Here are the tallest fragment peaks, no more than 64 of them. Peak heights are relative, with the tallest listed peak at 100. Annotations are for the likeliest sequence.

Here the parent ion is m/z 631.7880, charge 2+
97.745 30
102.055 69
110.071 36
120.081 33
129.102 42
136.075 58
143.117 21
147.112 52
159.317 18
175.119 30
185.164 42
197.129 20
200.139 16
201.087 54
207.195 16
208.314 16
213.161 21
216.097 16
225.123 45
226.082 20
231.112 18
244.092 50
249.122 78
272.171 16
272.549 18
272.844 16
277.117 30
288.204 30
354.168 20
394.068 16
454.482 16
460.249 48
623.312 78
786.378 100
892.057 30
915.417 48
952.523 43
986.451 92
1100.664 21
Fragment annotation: y6 786.378, y8 986.451, y5 623.312, a2 249.122, a1 102.055, imm. Y 136.075, int AE 201.087, y4 460.249, y7 915.417, imm. F 120.081, y1 175.119, b2 277.117, y2 272.171
First choice: EFAEYYSTPR (very high, 99%)
Chemical formula: C58H79N13O19
Precursor mass error: -0.1 ppm
Intensity explained: 52%
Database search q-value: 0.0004
From protein: Hydrolase of the alpha/beta superfamily-like protein (Fjoh_3098, A5FFA7)
Residues: 243-252
Organism: Flavobacterium johnsoniae

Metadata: In terms of species, the sample is from Flavobacterium johnsoniae. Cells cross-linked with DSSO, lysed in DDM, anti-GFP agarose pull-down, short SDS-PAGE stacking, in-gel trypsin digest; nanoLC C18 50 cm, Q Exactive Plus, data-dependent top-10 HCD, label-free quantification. Proteins were subjected to digestion with trypsin. Spectra were acquired on Q Exactive Plus. Fragment peaks have been charge-reduced to 1+ wherever their charge could be determined.